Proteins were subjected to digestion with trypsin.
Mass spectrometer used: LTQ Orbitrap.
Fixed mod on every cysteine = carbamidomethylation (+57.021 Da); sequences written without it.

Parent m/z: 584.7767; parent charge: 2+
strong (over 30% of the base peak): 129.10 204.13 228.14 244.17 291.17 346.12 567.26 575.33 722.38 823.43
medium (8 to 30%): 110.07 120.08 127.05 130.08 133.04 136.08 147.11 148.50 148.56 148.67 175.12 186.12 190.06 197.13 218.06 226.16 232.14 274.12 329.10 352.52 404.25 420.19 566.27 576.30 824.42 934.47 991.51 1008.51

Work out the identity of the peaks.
{"147.11": "y1", "204.13": "y2", "291.17": "y3", "404.25": "y4", "722.38": "y7", "823.43": "y8", "1008.51": "y10", "218.06": "b2", "346.12": "b3", "129.10": "y1-H2O", "130.08": "y1-NH3", "186.12": "y2-H2O", "934.47": "y9-NH3", "329.10": "b3-NH3", "133.04": "a1", "190.06": "a2", "420.19": "internal TFGN", "120.08": "Imm-F"}

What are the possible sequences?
{"CGQTFGNISGK": "99%"}

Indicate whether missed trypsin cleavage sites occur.
No missed cleavages.

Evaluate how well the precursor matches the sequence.
Theoretical m/z = 584.7744, thus error = +3.9 ppm.

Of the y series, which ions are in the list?
y1, y2, y3, y4, y7, y8 and y10.

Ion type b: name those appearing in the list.
b2 and b3.